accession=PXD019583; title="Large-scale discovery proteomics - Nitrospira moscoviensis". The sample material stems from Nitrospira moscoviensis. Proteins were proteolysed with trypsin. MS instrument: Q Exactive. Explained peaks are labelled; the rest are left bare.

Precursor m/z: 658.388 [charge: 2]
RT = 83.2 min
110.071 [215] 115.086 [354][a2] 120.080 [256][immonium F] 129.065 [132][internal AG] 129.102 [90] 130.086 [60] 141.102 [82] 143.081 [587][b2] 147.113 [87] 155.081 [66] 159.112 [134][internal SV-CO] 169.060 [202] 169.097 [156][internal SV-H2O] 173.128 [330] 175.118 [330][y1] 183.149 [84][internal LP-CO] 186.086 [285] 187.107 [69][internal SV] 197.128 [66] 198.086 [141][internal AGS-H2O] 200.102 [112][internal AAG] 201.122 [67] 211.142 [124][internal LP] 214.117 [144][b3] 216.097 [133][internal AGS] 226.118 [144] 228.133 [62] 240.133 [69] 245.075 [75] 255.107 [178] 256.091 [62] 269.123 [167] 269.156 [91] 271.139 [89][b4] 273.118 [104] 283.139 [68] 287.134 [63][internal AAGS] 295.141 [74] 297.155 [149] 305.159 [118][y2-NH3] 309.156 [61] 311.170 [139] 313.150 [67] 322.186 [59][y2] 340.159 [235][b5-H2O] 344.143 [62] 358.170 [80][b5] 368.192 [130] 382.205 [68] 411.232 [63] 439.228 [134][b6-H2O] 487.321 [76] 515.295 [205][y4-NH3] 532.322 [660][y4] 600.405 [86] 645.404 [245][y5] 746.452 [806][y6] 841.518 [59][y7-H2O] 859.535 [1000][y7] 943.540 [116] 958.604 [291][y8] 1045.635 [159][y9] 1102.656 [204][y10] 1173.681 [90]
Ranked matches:
* AAAGSVLTLPIFR (prob. 99%)
Mods: none; Elemental formula: C61H102N16O16; Calculated monoisotopic mass: 1314.7660 Da; Share of listed intensity explained: 66%; From protein: Putative 23S rRNA methyltransferase RlmB (NITMOv2_3165, A0A0K2GFD9); Position in protein: 165-177; Neutral mass: 1314.761 Da
Probably co-isolated: GQSVDEVLNLLK (2+, m/z 657.87): y1 147.113, b2 186.086, b3 273.118, y4 487.321, y5 600.405, y8 943.540